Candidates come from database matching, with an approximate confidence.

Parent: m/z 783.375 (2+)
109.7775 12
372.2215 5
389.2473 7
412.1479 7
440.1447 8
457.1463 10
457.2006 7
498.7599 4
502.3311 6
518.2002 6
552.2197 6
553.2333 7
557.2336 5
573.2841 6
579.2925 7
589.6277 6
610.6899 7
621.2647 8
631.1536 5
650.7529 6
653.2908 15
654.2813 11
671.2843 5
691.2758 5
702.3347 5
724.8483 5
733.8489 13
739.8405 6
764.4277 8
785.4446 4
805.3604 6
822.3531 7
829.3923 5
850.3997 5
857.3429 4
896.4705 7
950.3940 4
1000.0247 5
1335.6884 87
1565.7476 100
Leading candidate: DDPEITMFDLNKK
Assignment confidence: confident
Modifications: none; Theoretical neutral mass: 1564.7443 Da; Share of listed intensity explained: 50%; Bond coverage: 6 of 12; Neutral mass: 1564.735 Da; Order not shown by the fragments: P3-I5, F8-D9, N11-K13
Marked peaks:
| m/z | ion |
|---|---|
| 1565.7476 | precursor |
| 1335.6884 | y11 |
| 764.4277 | y6 |
| 389.2473 | y3 |
| 502.3311 | y4 |
| 372.2215 | y3-NH3 |
| 671.2843 | b6 |
| 498.7599 | y8++ |

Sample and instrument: Peptides were generated by digestion with trypsin.